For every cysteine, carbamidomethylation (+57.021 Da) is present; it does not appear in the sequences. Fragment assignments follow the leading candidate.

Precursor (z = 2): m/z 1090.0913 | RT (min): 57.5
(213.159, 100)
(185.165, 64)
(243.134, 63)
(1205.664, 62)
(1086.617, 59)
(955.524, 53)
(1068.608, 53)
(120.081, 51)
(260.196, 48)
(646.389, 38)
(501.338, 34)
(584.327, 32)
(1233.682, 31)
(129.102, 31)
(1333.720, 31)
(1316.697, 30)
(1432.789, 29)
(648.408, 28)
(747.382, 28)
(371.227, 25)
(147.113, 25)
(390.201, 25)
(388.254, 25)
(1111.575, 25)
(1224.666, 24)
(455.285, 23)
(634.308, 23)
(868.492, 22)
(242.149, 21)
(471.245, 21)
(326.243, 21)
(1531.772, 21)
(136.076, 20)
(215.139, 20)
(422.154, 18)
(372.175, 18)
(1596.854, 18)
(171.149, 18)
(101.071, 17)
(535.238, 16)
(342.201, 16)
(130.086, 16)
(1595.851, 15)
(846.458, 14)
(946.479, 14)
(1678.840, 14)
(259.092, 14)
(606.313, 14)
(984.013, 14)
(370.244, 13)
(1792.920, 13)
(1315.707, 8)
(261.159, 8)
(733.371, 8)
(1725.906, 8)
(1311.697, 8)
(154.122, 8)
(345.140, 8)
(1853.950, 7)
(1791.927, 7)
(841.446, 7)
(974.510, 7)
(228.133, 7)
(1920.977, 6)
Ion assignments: {"147.113": "y1", "260.196": "y2", "388.254": "y3", "501.338": "y4", "648.408": "y5", "868.492": "y7", "955.524": "y8", "1068.608": "y9", "1205.664": "y10", "1333.720": "y11", "1432.789": "y12", "1595.851": "y13", "1853.950": "y15", "984.013": "y16++", "213.159": "b2", "326.243": "b3", "455.285": "b4", "584.327": "b5", "747.382": "b6", "846.458": "b7", "974.510": "b8", "1111.575": "b9", "1224.666": "b10", "1311.697": "b11", "1531.772": "b13", "1678.840": "b14", "1791.927": "b15", "129.102": "y1-H2O", "130.086": "y1-NH3", "370.244": "y3-H2O", "371.227": "y3-NH3", "1315.707": "y11-H2O", "1316.697": "y11-NH3", "185.165": "a2", "215.139": "int. IE-CO", "228.133": "int. VQ", "242.149": "int. LQ", "243.134": "int. IE", "259.092": "int. EE", "261.159": "int. FL", "342.201": "int. VIE", "372.175": "int. IEE", "422.154": "int. EEY", "471.245": "int. VIEE", "535.238": "int. IEEY", "101.071": "immonium Q", "120.081": "immonium F", "136.076": "immonium Y", "1596.854": "y13 isotope", "1792.920": "b15 isotope"}
Peptide call: IVIEEYVQHLSGYFLQLK
Match confidence: 99%
Modified residues: none
Elemental formula: C104H159N23O28
Mass error: -2.0 ppm
Explained intensity: 83%
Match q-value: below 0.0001
Protein match: Prostaglandin G/H synthase 1 (Ptgs1, P22437)
Residues: 345-362
Taxon: Mus musculus
Neutral mass: 2178.168 Da
Order not fixed by the main ion series: I1-V2, G12-Y13

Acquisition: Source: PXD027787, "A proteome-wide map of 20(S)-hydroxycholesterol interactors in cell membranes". Taxonomy: Mus musculus. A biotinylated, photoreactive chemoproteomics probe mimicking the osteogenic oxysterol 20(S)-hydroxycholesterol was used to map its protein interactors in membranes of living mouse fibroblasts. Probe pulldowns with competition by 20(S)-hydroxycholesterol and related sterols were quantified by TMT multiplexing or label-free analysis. Sample details: strain: NIH3T3; material: cell lysate; extract: biotinylated 20(S)-hydroxycholesterol probe pulldown. Digestion enzyme: trypsin. For these spectra the fragmentation method was HCD.